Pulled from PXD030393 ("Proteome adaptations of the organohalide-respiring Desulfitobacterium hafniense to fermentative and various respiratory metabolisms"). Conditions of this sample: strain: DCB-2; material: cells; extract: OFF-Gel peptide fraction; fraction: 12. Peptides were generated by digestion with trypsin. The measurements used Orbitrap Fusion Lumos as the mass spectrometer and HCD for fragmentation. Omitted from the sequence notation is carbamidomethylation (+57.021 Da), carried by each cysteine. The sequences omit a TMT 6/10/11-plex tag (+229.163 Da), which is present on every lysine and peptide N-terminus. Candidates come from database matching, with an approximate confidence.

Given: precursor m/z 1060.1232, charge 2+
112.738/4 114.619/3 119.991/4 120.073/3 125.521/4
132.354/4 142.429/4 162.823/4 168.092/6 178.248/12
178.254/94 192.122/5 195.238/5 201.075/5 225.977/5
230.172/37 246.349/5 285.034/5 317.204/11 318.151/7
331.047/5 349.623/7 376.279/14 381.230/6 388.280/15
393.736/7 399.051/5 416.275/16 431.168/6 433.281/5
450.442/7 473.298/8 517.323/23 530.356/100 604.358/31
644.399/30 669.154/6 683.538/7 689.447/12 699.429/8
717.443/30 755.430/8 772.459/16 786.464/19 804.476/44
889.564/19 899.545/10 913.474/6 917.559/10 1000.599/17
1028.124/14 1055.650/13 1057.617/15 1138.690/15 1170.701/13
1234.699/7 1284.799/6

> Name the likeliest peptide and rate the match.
{"SVTSLSIM[+15.9949]GLLQNPGK": "very strong"}

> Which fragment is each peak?
y_1	376.279
y_3	530.356
y_4	644.399
y_5	772.459
y_8	1055.650
b_1	317.204
b_2	416.275
b_3	517.323
b_4	604.358
b_5	717.443
b_6	804.476
b_7	917.559
b_10	1234.699
y_5-NH3	755.430
y_9-CH4SO	1138.690
b_5-H2O	699.429
b_6-H2O	786.464
b_7-H2O	899.545
b_8-CH4SO	1000.599
b_9-CH4SO	1057.617
b_10-CH4SO	1170.701
a_2	388.280
a_5	689.447
a_7	889.564
prec-CH4SO^2	1028.124
int IM[+15.9949]G	318.151
tag ion	230.172

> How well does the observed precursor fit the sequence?
With a calculated m/z of 1060.1135, the error comes to +9.2 ppm.

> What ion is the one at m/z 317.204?
m/z 317.204 is labelled b_1, which refers to the first residue (S), charge 1+.

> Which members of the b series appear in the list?
b1, b2, b3, b4, b5, b6, b7 and b10.